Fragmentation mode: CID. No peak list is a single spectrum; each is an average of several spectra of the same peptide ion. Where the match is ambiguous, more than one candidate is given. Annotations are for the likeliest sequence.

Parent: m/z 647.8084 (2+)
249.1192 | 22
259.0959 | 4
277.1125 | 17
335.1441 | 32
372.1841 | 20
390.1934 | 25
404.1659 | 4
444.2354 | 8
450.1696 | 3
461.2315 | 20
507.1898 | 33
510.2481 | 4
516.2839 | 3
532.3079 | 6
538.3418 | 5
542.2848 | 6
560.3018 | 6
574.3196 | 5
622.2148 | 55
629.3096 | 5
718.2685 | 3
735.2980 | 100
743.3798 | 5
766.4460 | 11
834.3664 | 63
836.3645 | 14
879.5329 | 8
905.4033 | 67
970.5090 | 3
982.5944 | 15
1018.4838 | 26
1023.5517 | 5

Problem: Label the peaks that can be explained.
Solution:
335.14	y(2) +C(cam)R
450.17	y(3) +N(deam)
507.19	y(4) +G
622.21	y(5) +D
735.30	y(6) +L
834.37	y(7) +V
905.40	y(8) +A
1018.48	y(9) +L
277.11	b(2) +EF
390.19	b(3) +L
461.23	b(4) +A
560.30	b(5) +V
718.27	y(6)-NH3
372.18	b(3)-H2O
542.28	b(5)-H2O
249.12	a(2)
532.31	a(5)

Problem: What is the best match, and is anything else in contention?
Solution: EFLAVLDGN(deam)C(cam)R
ID confidence: very high, 99%
Alternatives: n/a

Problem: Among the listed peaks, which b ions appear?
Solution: b2, b3, b4 and b5.

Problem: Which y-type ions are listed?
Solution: y2, y3, y4, y5, y6, y7, y8 and y9.

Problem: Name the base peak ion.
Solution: At m/z 735.2980: y(6), corresponding to the last 6 residues (LDGNCR), charge 1+.